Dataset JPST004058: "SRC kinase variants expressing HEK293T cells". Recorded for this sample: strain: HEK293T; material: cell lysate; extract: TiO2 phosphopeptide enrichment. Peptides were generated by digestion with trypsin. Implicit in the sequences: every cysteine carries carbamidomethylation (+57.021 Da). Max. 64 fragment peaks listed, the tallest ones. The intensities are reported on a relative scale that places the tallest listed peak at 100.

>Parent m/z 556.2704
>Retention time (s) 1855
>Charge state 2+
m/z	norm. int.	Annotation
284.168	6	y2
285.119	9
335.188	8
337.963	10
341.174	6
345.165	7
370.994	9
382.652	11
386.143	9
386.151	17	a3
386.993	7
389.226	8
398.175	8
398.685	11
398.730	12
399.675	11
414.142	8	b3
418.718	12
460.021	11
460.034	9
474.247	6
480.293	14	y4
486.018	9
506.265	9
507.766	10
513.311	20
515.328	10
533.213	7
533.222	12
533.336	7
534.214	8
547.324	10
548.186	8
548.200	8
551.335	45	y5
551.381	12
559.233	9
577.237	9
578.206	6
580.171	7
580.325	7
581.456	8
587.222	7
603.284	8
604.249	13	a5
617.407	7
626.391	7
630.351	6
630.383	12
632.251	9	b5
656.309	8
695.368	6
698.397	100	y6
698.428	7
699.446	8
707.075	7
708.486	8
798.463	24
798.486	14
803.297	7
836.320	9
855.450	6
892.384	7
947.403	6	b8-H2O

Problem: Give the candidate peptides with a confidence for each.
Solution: Y(ph)GLFAPVHK (confidence 99%)

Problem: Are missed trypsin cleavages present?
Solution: None were missed.